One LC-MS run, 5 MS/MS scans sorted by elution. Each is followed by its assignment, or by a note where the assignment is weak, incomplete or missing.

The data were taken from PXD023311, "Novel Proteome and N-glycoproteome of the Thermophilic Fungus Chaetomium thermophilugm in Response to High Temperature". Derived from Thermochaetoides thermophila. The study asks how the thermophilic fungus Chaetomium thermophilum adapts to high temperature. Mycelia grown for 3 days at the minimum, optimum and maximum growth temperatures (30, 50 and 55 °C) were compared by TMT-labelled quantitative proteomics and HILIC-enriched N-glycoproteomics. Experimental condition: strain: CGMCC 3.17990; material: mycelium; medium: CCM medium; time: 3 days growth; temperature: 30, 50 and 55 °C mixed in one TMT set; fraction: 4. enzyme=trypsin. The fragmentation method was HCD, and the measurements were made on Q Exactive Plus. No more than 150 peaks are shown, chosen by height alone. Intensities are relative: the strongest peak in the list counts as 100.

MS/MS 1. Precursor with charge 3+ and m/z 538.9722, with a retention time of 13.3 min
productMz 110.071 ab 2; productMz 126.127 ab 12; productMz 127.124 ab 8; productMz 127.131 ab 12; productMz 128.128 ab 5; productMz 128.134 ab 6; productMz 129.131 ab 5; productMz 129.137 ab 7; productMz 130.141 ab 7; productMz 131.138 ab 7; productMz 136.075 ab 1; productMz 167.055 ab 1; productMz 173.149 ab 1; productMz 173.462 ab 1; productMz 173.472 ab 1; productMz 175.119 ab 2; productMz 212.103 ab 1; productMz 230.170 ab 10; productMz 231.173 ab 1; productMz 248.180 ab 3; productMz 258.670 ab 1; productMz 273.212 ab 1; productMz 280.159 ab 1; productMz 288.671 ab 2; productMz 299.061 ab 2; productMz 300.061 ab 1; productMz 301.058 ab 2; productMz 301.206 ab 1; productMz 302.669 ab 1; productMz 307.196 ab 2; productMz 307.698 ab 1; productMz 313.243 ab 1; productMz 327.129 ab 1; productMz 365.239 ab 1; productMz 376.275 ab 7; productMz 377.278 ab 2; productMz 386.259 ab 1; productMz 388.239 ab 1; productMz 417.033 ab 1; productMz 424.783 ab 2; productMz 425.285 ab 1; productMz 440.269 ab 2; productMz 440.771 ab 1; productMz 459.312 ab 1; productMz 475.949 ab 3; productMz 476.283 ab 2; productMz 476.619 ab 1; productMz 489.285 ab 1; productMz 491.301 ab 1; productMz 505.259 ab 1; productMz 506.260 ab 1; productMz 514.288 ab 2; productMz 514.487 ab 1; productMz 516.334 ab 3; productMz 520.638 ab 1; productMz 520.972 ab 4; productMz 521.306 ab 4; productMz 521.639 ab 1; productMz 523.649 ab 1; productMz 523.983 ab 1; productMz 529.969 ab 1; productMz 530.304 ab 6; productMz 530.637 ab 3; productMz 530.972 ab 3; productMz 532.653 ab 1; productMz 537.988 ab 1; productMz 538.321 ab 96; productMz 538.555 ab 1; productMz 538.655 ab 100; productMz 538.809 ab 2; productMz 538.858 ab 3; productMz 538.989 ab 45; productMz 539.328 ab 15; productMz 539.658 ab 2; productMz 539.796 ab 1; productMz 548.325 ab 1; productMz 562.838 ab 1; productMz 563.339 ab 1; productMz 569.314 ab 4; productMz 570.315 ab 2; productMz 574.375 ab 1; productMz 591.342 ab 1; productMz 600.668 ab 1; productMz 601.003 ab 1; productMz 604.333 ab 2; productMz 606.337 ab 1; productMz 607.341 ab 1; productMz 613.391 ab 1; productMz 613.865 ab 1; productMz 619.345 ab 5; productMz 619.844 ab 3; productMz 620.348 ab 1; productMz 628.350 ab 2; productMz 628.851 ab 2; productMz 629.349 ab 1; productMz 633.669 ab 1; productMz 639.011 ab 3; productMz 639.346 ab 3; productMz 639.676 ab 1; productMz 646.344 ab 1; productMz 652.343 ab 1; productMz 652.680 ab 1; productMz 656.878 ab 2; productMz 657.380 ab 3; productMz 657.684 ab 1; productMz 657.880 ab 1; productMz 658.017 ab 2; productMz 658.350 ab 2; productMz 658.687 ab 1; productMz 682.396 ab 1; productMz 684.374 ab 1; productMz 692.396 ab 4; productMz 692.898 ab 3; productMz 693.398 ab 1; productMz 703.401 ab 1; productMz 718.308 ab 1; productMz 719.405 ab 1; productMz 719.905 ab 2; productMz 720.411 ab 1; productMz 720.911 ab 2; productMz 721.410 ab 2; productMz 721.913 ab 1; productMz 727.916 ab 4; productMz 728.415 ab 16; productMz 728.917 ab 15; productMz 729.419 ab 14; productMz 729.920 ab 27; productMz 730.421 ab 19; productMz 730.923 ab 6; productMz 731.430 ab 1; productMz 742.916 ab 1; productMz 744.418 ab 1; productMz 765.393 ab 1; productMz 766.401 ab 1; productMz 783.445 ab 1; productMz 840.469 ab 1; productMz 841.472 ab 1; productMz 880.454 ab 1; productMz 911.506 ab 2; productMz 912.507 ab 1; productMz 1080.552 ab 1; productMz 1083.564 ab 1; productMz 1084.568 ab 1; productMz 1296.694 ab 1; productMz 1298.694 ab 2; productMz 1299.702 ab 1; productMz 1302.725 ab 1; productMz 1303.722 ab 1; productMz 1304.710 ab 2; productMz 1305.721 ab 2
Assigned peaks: 175.119 -> y1+ +R, 569.314 -> y5+, 682.396 -> y6+ +I, 783.445 -> y7+ +T, 840.469 -> y8+ +G, 911.506 -> y9+ +A, 619.345 -> y12++ +QVV, 505.259 -> b2+ +(tmt)-M(ox)Q, 604.333 -> b3+ +V, 703.401 -> b4+ +V, 1302.725 -> b11+, 110.071 -> immonium H, 230.170 -> tag ion, 126.127 -> reporter, 127.124 -> reporter, 127.131 -> reporter, 128.128 -> reporter, 128.134 -> reporter, 129.131 -> reporter, 129.137 -> reporter, 130.141 -> reporter, 131.138 -> reporter, 231.173 -> tag ion 13C, 506.260 -> b2+ 13C, 570.315 -> y5+ 13C, 619.844 -> y12++ 13C, 620.348 -> y12++ 13C2, 841.472 -> y8+ 13C, 912.507 -> y9+ 13C, 1303.722 -> b11+ 13C
Likeliest peptide: (tmt)-M(ox)QVVAGTIGTVHR as its M+1 isotope - 90%
Molecular formula: C66[13C]4H121N20[15N]O20S
Bond coverage: 10 of 12
From protein: Calcium-transporting ATPase (CTHT_0042900, G0SAN4)
Taxon: Chaetomium thermophilum

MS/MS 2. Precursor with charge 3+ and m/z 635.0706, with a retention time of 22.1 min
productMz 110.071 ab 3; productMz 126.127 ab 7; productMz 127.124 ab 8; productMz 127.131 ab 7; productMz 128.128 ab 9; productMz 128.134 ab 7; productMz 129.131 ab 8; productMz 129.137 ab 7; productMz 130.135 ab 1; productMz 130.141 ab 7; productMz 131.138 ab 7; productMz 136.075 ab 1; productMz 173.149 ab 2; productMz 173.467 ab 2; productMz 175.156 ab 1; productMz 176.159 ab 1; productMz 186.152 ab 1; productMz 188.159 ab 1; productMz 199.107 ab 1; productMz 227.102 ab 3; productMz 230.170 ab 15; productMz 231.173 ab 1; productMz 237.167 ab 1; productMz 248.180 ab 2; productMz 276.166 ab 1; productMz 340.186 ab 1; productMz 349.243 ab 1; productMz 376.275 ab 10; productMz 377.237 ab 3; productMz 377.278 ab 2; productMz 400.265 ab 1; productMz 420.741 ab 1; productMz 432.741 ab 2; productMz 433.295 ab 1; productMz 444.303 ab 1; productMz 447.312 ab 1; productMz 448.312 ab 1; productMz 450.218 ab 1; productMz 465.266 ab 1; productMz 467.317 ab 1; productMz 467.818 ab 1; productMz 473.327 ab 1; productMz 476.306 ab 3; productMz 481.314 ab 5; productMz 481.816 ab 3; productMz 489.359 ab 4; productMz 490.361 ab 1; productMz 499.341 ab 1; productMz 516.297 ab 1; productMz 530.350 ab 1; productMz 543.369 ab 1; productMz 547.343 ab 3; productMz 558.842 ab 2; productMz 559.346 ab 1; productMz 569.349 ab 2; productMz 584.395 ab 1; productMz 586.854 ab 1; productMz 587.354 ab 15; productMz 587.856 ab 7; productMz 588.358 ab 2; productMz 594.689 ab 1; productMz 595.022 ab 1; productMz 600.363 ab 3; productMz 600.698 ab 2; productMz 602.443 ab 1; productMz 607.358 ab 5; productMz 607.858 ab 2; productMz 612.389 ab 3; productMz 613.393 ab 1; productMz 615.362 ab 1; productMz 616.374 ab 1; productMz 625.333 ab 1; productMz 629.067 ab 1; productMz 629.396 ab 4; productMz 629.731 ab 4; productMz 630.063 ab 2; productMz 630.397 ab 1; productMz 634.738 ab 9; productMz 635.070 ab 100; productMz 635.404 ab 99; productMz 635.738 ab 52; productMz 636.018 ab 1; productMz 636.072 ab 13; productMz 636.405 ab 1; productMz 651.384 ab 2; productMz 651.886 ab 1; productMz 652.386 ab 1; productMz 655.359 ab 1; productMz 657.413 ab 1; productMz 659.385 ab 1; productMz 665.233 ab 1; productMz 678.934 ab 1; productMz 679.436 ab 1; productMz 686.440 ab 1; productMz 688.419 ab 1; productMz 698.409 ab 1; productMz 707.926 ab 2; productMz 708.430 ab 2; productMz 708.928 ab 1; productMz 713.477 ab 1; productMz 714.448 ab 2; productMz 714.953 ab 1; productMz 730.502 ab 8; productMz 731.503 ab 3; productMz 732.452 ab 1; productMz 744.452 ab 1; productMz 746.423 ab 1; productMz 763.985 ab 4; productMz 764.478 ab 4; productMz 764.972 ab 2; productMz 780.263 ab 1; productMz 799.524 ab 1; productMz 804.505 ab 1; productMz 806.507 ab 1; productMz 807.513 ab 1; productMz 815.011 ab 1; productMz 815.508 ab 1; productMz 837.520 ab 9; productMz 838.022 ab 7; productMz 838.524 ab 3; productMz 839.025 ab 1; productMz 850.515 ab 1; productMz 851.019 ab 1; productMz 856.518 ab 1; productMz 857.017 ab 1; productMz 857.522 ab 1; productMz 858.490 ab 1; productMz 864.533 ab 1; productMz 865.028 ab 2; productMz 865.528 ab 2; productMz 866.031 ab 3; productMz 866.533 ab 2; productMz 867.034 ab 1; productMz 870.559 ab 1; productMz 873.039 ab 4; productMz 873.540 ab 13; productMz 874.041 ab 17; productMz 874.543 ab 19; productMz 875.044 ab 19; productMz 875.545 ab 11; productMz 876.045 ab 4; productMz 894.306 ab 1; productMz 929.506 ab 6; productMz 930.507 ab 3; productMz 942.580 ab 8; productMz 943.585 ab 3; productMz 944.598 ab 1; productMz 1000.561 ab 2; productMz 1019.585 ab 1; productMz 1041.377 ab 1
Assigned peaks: 376.275 -> y1+ +K(tmt), 489.359 -> y2+ +I, 602.443 -> y3+ +L, 730.502 -> y4+ +Q, 678.934 -> y7++ +K(tmt)PD(cam), 714.448 -> y8++ +A, 763.985 -> y9++ +V, 377.237 -> b1+ +(tmt)-F, 476.306 -> b2+ +V, 547.343 -> b3+ +A, 587.354 -> b6++ +K(tmt)PD(cam), 651.384 -> b7++ +Q, 707.926 -> b8++ +L, 713.477 -> y4-NH3+, 349.243 -> a1+, 448.312 -> a2+, 629.067 -> precursor-H2O+++, 629.396 -> precursor-NH3+++, 635.070 -> precursor+++, 230.170 -> tag ion, 126.127 -> reporter, 127.124 -> reporter, 127.131 -> reporter, 128.128 -> reporter, 128.134 -> reporter, 129.131 -> reporter, 129.137 -> reporter, 130.135 -> reporter, 130.141 -> reporter, 131.138 -> reporter, 231.173 -> tag ion 13C, 377.278 -> y1+ 13C, 490.361 -> y2+ 13C, 587.856 -> b6++ 13C, 588.358 -> b6++ 13C2, 629.731 -> precursor-NH3+++ 13C, 630.063 -> precursor-NH3+++ 13C2, 630.397 -> precursor-NH3+++ 13C3, 635.404 -> precursor+++ 13C, 635.738 -> precursor+++ 13C2, 636.072 -> precursor+++ 13C3, 651.886 -> b7++ 13C, 652.386 -> b7++ 13C2, 679.436 -> y7++ 13C, 708.430 -> b8++ 13C, 708.928 -> b8++ 13C2, 714.953 -> y8++ 13C, 731.503 -> y4+ 13C
Likeliest peptide: (tmt)-FVAK(tmt)PD(cam)QLIK(tmt) - 30%

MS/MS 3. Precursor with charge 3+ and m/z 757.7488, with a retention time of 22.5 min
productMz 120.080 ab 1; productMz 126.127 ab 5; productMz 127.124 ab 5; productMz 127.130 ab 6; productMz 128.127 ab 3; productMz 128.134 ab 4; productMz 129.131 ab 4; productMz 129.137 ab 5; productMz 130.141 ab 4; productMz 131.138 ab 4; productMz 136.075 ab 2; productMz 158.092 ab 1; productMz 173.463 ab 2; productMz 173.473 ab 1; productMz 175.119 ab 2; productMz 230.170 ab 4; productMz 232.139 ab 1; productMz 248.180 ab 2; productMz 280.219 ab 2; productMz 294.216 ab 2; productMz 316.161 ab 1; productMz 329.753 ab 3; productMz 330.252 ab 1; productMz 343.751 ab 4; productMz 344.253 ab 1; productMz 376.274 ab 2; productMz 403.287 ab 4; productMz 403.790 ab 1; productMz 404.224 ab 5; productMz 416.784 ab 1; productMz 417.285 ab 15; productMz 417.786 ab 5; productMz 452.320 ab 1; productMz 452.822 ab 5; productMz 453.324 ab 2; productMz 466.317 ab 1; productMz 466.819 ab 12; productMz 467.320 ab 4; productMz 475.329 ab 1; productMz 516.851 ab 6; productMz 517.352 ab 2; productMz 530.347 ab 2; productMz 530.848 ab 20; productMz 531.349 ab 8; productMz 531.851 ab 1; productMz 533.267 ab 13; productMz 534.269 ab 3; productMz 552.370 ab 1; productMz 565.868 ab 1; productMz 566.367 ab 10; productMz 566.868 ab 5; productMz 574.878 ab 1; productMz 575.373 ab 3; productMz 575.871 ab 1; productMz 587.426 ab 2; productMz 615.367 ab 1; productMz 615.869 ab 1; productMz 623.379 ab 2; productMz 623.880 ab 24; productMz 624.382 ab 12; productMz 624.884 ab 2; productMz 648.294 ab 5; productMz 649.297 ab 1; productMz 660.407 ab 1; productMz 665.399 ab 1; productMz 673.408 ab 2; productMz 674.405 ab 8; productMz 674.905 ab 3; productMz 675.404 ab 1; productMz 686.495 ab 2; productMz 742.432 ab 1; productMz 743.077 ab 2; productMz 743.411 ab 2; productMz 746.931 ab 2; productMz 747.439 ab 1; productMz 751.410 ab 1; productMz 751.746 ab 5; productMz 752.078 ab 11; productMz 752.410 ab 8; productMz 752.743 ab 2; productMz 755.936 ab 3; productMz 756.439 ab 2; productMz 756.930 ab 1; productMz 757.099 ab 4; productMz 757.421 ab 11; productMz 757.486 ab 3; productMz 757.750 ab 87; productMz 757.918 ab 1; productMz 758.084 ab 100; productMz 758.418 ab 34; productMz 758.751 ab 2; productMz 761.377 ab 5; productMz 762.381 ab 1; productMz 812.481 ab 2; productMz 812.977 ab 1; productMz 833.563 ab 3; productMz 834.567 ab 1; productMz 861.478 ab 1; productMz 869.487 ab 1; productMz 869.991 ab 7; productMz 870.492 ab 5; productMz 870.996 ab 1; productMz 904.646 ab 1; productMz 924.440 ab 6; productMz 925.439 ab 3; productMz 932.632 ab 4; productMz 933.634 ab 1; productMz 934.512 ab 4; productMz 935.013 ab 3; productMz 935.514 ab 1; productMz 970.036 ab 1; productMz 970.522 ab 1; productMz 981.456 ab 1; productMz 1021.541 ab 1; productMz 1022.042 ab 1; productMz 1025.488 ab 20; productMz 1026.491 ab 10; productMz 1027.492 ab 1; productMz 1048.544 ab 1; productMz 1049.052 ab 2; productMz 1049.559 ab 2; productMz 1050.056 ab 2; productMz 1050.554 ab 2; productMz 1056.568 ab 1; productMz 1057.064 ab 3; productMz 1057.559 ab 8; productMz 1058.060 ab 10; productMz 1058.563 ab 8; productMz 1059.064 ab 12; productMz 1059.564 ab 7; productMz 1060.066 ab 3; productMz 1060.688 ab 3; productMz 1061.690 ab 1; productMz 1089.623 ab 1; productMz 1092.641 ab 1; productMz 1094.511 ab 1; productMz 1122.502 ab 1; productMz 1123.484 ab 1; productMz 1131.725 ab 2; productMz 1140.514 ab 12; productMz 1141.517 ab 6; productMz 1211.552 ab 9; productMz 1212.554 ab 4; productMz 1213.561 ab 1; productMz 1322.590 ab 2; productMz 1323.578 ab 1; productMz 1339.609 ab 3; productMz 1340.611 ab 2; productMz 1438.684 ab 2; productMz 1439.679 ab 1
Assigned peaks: 175.119 -> y1+ +R, 232.139 -> y2+ +G, 404.224 -> y4+ +AT, 533.267 -> y5+ +E, 648.294 -> y6+ +D, 761.377 -> y7+ +L, 924.440 -> y8+ +Y, 1025.488 -> y9+ +T, 1140.514 -> y10+ +N(deam), 1211.552 -> y11+ +A, 1339.609 -> y12+ +Q, 1438.684 -> y13+ +V, 587.426 -> b1+ +(tmt)-K(tmt), 294.216 -> b1++, 686.495 -> b2+ +V, 343.751 -> b2++, 833.563 -> b3+ +F, 417.285 -> b3++, 932.632 -> b4+ +V, 466.819 -> b4++, 1060.688 -> b5+ +Q, 530.848 -> b5++, 1131.725 -> b6+ +A, 566.367 -> b6++, 623.880 -> b7++ +N(deam), 674.405 -> b8++ +T, 755.936 -> b9++ +Y, 812.481 -> b10++ +L, 869.991 -> b11++ +D, 934.512 -> b12++ +E, 970.036 -> b13++ +A, 158.092 -> y1-NH3+, 316.161 -> y3-NH3+, 1122.502 -> y10-H2O+, 1123.484 -> y10-NH3+, 1322.590 -> y12-NH3+, 615.367 -> b7-NH3++, 665.399 -> b8-H2O++, 746.931 -> b9-H2O++, 861.478 -> b11-NH3++, 751.746 -> precursor-H2O+++, 752.078 -> precursor-NH3+++, 757.750 -> precursor+++, 120.080 -> immonium F, 136.075 -> immonium Y, 230.170 -> tag ion, 126.127 -> reporter, 127.124 -> reporter, 127.130 -> reporter, 128.127 -> reporter, 128.134 -> reporter, 129.131 -> reporter, 129.137 -> reporter, 130.141 -> reporter, 131.138 -> reporter, 344.253 -> b2++ 13C, 417.786 -> b3++ 13C, 467.320 -> b4++ 13C, 531.349 -> b5++ 13C, 531.851 -> b5++ 13C2, 534.269 -> y5+ 13C, 566.868 -> b6++ 13C, 615.869 -> b7-NH3++ 13C, 624.382 -> b7++ 13C, 624.884 -> b7++ 13C2, 649.297 -> y6+ 13C, 674.905 -> b8++ 13C, 675.404 -> b8++ 13C2, 747.439 -> b9-H2O++ 13C, 752.410 -> precursor-NH3+++ 13C, 752.743 -> precursor-NH3+++ 13C2, 756.439 -> b9++ 13C, 758.084 -> precursor+++ 13C, 758.418 -> precursor+++ 13C2, 758.751 -> precursor+++ 13C3, 762.381 -> y7+ 13C, 812.977 -> b10++ 13C, 834.567 -> b3+ 13C, 870.492 -> b11++ 13C, 870.996 -> b11++ 13C2, 925.439 -> y8+ 13C, 933.634 -> b4+ 13C, 935.013 -> b12++ 13C, 935.514 -> b12++ 13C2, 1026.491 -> y9+ 13C, 1027.492 -> y9+ 13C2, 1061.690 -> b5+ 13C, 1141.517 -> y10+ 13C, 1212.554 -> y11+ 13C, 1213.561 -> y11+ 13C2, 1340.611 -> y12+ 13C, 1439.679 -> y13+ 13C
Likeliest peptide: (tmt)-K(tmt)VFVQAN(deam)TYLDEATGR - 99%
Molecular formula: C96[13C]8H165N23[15N]2O31
Error: -2.9 ppm
Bond coverage: 15 of 15
From protein: Dipeptidyl peptidase 3 (CTHT_0009590, G0S0D1)
Taxon: Chaetomium thermophilum

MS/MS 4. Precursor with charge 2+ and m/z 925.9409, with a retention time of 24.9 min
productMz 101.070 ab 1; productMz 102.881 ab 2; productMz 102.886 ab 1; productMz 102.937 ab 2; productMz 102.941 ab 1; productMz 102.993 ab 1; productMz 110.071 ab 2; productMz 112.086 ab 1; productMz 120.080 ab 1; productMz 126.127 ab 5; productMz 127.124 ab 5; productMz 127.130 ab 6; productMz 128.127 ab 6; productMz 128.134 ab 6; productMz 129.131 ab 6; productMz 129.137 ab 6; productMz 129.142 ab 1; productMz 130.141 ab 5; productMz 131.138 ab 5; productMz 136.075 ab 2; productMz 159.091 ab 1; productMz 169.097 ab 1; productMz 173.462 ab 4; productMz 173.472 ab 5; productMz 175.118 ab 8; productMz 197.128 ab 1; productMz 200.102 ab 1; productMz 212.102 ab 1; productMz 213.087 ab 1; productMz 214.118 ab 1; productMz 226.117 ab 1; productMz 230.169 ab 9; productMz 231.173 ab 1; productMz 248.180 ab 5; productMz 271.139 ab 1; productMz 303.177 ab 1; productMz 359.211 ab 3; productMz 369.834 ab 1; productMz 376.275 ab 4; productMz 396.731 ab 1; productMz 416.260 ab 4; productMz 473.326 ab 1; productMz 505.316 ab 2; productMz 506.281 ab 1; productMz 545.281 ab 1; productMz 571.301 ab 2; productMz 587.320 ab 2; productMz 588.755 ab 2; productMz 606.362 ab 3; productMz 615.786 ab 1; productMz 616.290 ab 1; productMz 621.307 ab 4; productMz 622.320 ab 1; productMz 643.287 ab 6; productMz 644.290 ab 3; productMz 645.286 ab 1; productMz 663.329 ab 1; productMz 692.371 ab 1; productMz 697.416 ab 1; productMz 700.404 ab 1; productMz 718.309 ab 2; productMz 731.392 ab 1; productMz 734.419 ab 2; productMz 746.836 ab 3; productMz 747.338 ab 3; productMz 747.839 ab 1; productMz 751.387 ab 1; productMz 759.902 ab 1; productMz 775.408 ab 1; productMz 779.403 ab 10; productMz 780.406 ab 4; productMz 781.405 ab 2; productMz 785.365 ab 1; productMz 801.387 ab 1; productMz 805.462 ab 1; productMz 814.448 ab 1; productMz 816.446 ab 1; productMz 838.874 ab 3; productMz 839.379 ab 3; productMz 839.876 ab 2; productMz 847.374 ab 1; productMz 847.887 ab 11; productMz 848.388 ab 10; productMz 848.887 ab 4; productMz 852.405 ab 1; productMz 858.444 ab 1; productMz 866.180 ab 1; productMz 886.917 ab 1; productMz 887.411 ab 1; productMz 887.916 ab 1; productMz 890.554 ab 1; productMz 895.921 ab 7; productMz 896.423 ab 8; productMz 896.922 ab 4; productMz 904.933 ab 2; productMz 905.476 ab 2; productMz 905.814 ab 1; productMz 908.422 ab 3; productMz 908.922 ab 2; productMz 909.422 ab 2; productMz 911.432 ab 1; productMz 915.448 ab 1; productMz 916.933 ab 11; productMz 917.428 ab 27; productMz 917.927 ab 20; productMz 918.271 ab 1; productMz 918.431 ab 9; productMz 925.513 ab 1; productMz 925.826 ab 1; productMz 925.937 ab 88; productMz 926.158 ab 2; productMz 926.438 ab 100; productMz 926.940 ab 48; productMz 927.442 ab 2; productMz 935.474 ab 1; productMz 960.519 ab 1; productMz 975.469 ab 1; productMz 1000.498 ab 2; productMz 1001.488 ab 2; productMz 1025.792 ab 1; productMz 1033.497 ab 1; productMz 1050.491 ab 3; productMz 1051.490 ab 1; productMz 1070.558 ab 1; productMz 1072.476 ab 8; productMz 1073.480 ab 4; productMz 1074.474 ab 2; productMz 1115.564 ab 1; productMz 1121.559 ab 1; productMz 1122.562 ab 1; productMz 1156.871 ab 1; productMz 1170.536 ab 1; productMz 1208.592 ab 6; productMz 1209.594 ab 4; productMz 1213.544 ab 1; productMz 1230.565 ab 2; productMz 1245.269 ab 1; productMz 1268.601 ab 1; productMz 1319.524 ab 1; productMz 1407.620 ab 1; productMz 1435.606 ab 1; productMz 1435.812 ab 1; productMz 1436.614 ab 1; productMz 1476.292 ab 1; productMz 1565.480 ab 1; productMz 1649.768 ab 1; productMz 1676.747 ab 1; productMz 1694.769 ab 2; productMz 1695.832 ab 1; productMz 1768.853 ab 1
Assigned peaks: none made
Likeliest peptide: no reliable match

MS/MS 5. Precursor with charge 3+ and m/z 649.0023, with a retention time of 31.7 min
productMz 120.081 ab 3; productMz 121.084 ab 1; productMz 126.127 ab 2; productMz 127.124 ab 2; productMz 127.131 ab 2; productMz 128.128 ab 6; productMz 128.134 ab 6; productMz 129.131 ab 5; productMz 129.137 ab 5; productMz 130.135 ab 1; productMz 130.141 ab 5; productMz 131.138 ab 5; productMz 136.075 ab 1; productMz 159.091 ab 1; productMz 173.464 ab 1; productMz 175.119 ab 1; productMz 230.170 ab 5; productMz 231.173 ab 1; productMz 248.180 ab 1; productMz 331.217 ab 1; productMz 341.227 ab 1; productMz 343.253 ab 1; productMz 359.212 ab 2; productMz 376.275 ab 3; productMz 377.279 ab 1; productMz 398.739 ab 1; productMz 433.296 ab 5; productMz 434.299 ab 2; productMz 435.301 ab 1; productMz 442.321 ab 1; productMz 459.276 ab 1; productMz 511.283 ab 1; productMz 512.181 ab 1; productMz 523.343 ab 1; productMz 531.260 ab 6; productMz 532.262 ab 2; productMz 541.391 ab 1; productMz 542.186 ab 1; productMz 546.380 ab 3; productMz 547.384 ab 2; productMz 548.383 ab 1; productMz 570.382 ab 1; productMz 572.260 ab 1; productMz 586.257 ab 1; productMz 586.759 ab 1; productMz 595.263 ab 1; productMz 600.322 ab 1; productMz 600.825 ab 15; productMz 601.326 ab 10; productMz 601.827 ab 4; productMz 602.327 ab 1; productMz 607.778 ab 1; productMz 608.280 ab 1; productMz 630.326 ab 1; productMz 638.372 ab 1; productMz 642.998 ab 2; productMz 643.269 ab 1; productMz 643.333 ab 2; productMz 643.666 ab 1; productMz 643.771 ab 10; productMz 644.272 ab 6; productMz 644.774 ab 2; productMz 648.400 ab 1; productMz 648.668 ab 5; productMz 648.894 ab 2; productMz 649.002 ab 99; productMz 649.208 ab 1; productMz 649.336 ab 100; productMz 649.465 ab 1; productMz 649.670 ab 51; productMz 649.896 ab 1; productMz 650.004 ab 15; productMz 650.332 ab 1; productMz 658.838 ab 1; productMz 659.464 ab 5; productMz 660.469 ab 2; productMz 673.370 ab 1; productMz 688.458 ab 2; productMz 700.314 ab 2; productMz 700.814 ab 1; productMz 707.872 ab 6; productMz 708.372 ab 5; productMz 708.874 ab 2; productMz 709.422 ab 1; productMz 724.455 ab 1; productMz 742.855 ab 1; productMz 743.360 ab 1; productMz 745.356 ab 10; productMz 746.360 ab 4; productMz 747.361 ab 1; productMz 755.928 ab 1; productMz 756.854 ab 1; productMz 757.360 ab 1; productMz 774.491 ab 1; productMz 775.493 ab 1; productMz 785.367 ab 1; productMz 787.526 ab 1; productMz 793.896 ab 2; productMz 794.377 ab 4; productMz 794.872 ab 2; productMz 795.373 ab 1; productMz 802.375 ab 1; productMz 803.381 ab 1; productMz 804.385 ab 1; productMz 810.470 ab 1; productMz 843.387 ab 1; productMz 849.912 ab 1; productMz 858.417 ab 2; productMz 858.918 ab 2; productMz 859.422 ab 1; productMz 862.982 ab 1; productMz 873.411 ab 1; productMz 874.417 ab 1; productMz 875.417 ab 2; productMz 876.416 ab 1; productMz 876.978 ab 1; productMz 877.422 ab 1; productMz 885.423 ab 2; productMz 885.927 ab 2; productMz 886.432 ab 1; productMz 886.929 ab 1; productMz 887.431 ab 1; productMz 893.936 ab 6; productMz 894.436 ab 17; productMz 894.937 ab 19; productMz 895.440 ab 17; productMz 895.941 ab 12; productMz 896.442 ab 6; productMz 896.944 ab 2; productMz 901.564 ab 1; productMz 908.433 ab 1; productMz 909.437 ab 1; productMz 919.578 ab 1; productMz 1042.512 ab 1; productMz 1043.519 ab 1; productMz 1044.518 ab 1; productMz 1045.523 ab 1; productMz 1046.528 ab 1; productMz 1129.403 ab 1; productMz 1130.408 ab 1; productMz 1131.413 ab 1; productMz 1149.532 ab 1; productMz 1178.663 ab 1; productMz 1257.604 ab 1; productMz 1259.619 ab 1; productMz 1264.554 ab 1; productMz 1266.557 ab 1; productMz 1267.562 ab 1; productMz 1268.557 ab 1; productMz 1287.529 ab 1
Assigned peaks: 376.275 -> y1+ +K(tmt), 433.296 -> y2+ +G, 546.380 -> y3+ +I, 659.464 -> y4+ +L, 774.491 -> y5+ +D, 600.825 -> y9++, 707.872 -> y11++ +VD, 793.896 -> y13++ +GD, 359.212 -> b1+ +(tmt)-E, 531.260 -> b3+ +GD, 630.326 -> b4+ +V, 745.356 -> b5+ +D, 802.375 -> b6+ +G, 873.411 -> b7+ +A, 331.217 -> a1+, 642.998 -> precursor-H2O+++, 649.002 -> precursor+++, 120.081 -> immonium F, 230.170 -> tag ion, 126.127 -> reporter, 127.124 -> reporter, 127.131 -> reporter, 128.128 -> reporter, 128.134 -> reporter, 129.131 -> reporter, 129.137 -> reporter, 130.135 -> reporter, 130.141 -> reporter, 131.138 -> reporter, 121.084 -> immonium F 13C, 231.173 -> tag ion 13C, 377.279 -> y1+ 13C, 434.299 -> y2+ 13C, 435.301 -> y2+ 13C2, 532.262 -> b3+ 13C, 547.384 -> y3+ 13C, 548.383 -> y3+ 13C2, 601.326 -> y9++ 13C, 601.827 -> y9++ 13C2, 602.327 -> y9++ 13C3, 643.333 -> precursor-H2O+++ 13C, 643.666 -> precursor-H2O+++ 13C2, 649.336 -> precursor+++ 13C, 649.670 -> precursor+++ 13C2, 650.004 -> precursor+++ 13C3, 660.469 -> y4+ 13C, 708.372 -> y11++ 13C, 708.874 -> y11++ 13C2, 746.360 -> b5+ 13C, 747.361 -> b5+ 13C2, 775.493 -> y5+ 13C, 803.381 -> b6+ 13C, 804.385 -> b6+ 13C2
Likeliest peptide: (tmt)-EGDVDGAFEDLIGK(tmt), carrying a sodium ion in place of a proton (+21.982 Da) at an undetermined site - 90%
From protein: Uncharacterized protein (CTHT_0015110, G0S1W9)
Taxon: Chaetomium thermophilum